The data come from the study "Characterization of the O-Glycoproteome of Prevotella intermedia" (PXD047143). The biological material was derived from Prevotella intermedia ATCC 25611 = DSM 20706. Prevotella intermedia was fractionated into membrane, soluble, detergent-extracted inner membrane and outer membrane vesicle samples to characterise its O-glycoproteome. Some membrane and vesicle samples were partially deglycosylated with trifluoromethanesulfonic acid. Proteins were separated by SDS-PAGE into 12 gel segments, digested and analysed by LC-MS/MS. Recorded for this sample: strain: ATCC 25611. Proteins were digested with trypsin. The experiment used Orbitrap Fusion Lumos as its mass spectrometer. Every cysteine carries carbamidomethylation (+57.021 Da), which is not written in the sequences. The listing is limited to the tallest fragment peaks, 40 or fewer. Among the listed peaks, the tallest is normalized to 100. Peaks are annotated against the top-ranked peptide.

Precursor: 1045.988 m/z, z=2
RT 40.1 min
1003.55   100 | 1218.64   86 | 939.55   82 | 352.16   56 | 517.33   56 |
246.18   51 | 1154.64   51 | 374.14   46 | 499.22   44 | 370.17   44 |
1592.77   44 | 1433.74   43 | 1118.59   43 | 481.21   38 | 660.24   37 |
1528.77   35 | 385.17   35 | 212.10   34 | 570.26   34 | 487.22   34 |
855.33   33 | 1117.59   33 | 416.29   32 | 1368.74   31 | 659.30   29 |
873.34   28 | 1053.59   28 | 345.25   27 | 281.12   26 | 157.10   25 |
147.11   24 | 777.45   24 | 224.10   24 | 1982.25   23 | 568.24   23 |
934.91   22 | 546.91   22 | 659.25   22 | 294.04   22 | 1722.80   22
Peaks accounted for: 147.11 y1; 246.18 y2; 345.25 y3; 416.29 y4; 517.33 y5; 777.45 y7; 1003.55 y9; 1117.59 y10; 1218.64 y11; 1592.77 y14; 212.10 b3; 370.17 b5; 499.22 b6; 659.25 b7; 873.34 b9; 939.55 y9-CH4SO; 1053.59 y10-CH4SO; 1154.64 y11-CH4SO; 1368.74 y13-CH4SO; 1528.77 y14-CH4SO; 281.12 b4-H2O; 352.16 b5-H2O; 481.21 b6-H2O; 855.33 b9-H2O; 374.14 int. PEM(+15.99); 385.17 int. PSAE; 487.22 int. PEM(+15.99)I; 659.30 int. PEM(+15.99)ITA; 1118.59 y10 iso1
Top candidate: GGPSAECDVTNPEM(+15.99)ITAVVK
Confidence: high
Mods: oxidation on M14
Chemical formula: C86H143N23O33S2
Intensity explained: 80%
Backbone bonds with an ion: 13 of 19
Precursor neutral mass: 2089.961 Da